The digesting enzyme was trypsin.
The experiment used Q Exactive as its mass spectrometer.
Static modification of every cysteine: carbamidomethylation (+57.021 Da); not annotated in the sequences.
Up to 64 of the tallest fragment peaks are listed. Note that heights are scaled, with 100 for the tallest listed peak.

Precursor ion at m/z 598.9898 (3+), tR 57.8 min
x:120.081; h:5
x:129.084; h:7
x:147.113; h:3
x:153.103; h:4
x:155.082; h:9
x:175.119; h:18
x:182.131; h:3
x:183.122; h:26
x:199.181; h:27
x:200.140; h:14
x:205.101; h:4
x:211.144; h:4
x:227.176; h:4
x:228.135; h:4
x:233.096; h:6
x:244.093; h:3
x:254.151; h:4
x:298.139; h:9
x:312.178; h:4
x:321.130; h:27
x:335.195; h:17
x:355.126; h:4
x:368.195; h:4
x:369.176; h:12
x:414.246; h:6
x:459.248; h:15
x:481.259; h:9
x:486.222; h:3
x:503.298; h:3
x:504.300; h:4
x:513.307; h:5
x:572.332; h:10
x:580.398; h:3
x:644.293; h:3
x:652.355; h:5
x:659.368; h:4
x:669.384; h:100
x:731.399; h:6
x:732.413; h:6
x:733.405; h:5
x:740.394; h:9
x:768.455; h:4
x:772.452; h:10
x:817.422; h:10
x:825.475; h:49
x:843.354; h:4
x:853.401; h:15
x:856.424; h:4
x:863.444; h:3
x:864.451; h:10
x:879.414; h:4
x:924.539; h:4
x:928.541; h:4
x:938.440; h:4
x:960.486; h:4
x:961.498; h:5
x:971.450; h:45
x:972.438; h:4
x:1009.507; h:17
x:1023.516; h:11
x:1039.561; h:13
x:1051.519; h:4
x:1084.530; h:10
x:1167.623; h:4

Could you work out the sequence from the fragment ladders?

The precursor appears at m/z 598.9898 with charge 3+; its neutral mass is 1793.948 Da.

y ions, from the C-terminus, starting at water plus a proton (19.018):
y1 175.119: +156.101 = R
y2 312.178: +137.059 = H
y3 459.248: +147.070 = F
y4 572.332: +113.084 = L/I
y5 669.384: +97.052 = P
y6 768.455: +99.071 = V
y7 825.475: +57.020 = G
y8 924.539: +99.064 = V
y9 1039.561: +115.022 = D
y10 1167.623: +128.062 = Q
Delta mass, final y ion to intact peptide (MH+): 627.33 = residues not identified by this step

These steps get as far as <gap 627.33>QDVGVPLFHR, leaving the gaps open. Leu and Ile weigh the same, so both are written L.

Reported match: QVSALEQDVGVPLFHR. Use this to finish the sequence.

The gap of 627.33 is QVSALE, calculated 627.323.
The peptide's calculated mass is 1793.942 Da.

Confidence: firm, 99%
Peak assignments:
Imm-F 120.08
y1 175.12
a2 200.14
internal PL 211.14
b2 228.14
internal QD 244.09
internal GVP 254.15
b3-17 298.14
y2 312.18
y5(2+) 335.20
b4-18 368.20
b4-17 369.18
y3 459.25
internal LEQD 486.22
y4 572.33
y5-17 652.36
y5 669.38
y6 768.46
y7 825.48
b8-18 853.40
y8 924.54
y9 1039.56
y10 1167.62